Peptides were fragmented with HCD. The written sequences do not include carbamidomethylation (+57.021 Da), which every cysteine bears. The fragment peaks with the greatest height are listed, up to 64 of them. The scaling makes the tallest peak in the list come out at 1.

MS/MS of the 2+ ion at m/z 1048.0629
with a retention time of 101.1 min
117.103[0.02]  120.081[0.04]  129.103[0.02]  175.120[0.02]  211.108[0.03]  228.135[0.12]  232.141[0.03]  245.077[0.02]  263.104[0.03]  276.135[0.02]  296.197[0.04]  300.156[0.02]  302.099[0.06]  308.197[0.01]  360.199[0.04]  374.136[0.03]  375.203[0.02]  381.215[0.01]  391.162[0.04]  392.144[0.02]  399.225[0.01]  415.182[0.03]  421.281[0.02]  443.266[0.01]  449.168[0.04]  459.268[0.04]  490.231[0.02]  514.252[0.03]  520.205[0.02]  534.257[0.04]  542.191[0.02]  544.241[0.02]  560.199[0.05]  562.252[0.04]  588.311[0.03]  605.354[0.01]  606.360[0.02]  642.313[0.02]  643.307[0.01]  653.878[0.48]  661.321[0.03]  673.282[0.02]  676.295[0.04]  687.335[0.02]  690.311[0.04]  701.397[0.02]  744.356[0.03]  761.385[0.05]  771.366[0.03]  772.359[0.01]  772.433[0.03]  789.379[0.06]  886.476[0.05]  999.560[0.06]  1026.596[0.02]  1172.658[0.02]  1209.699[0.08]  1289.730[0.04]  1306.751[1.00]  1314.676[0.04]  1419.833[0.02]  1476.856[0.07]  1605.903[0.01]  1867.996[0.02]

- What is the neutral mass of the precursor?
  2094.111 Da; that is (m/z − 1.00728) times 2.

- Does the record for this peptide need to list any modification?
  No modifications to list.

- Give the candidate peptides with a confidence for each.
  VQFDEGLPPILNALEVQGR (0.99)

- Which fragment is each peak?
  m/z 175.120: y1
m/z 232.141: y2
m/z 360.199: y3
m/z 459.268: y4
m/z 588.311: y5
m/z 701.397: y6
m/z 772.433: y7
m/z 886.476: y8
m/z 999.560: y9
m/z 1209.699: y11
m/z 605.354: y11²⁺
m/z 1306.751: y12
m/z 653.878: y12²⁺
m/z 1419.833: y13
m/z 1476.856: y14
m/z 1605.903: y15
m/z 1867.996: y17
m/z 228.135: b2
m/z 375.203: b3
m/z 490.231: b4
m/z 676.295: b6
m/z 789.379: b7
m/z 1289.730: y12-NH3
m/z 211.108: b2-NH3
m/z 771.366: b7-H2O
m/z 772.359: b7-NH3
m/z 761.385: a7
m/z 245.077: int DE
m/z 263.104: int FD
m/z 276.135: int QF
m/z 300.156: int EGL
m/z 302.099: int DEG
m/z 308.197: int LPP
m/z 374.136: int FDE-H2O
m/z 391.162: int QFD
m/z 392.144: int FDE
m/z 415.182: int DEGL
m/z 421.281: int LPPI
m/z 449.168: int FDEG
m/z 520.205: int QFDE
m/z 606.360: int PPILNA
m/z 120.081: imm(F)

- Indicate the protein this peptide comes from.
  ATP synthase F(1) complex subunit beta, mitochondrial (ATP5F1B, P06576), residues 73 to 91.

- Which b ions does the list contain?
  b2, b3, b4, b6 and b7.